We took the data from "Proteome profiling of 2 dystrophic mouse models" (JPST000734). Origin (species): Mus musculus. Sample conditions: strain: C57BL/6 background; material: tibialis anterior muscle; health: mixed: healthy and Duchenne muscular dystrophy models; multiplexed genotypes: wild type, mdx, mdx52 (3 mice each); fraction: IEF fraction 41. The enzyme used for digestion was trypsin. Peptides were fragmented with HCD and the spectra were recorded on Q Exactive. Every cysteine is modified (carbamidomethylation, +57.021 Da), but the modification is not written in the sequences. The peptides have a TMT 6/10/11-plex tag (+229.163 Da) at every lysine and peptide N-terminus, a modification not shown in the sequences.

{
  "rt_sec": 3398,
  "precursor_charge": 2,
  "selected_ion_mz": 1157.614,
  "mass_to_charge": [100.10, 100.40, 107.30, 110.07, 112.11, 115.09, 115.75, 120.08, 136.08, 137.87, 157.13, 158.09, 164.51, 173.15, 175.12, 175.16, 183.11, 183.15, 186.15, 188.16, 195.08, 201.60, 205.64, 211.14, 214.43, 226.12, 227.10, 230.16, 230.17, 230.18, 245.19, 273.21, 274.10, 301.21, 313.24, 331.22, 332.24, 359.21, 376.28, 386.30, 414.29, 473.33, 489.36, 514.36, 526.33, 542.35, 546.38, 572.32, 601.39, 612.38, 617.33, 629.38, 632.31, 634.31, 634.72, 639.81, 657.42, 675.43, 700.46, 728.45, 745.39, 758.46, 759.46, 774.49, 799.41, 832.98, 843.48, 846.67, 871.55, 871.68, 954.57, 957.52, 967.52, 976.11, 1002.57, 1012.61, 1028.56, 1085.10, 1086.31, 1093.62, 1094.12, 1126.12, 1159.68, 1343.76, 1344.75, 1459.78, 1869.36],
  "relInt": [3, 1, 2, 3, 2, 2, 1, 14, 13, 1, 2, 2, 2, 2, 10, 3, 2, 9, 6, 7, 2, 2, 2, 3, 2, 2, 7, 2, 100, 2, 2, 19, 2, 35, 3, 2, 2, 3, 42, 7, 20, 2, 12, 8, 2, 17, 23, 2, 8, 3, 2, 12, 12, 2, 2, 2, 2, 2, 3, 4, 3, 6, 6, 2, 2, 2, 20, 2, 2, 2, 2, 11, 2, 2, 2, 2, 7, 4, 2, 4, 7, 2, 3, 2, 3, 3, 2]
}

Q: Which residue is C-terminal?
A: K, lysine.

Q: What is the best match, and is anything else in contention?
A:
#1 ALQSVDNAFGM[Oxidation]LM[Oxidation]EGLK (0.99)

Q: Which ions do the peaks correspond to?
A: imm(F) 120.08 | cleaved tag 230.17 | a1 273.21 | b1 301.21 | y1 376.28 | a2 386.30 | b2 414.29 | y2 489.36 | a3 514.36 | b3 542.35 | y3 546.38 | a4 601.39 | b4 629.38 | y4-H2O 657.42 | y4 675.43 | a5 700.46 | b5 728.45 | y5-CH4SO 758.46 | b6 843.48 | y6-CH4SO 871.55 | b7 957.52 | b8 1028.56

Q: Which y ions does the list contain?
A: y1, y2, y3 and y4.

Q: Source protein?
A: Ectonucleotide pyrophosphatase/phosphodiesterase family member 3 (Enpp3, Q6DYE8), residues 341 to 357.